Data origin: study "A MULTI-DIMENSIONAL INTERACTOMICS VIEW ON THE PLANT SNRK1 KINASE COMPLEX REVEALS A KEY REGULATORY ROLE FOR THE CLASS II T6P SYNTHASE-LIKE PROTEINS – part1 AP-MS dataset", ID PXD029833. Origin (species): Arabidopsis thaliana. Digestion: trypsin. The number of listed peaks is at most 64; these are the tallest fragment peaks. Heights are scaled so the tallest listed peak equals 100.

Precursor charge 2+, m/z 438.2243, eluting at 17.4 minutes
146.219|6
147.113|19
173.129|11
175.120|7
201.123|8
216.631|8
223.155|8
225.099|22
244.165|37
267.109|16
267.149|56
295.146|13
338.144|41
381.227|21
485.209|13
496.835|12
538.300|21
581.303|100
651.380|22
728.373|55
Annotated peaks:
| m/z | ion |
|---|---|
| 147.113 | y1 +K |
| 244.165 | y2 +P |
| 381.227 | y3 +H |
| 581.303 | y5 +AE |
| 728.373 | y6 +F |
| 295.146 | b2 +FF |
| 267.149 | a2 |
| 267.109 | int(EH) |
| 338.144 | int(AEH) |
Likeliest peptide: FFAEHPK 98%
Formula: C43H58N10O10
Precursor error: +0.4 ppm
Bond coverage: 5 of 6
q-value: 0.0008
Observed mass: 874.434 Da
Specificity: one end was not made by the enzyme
Residues the ladder does not order: A3-E4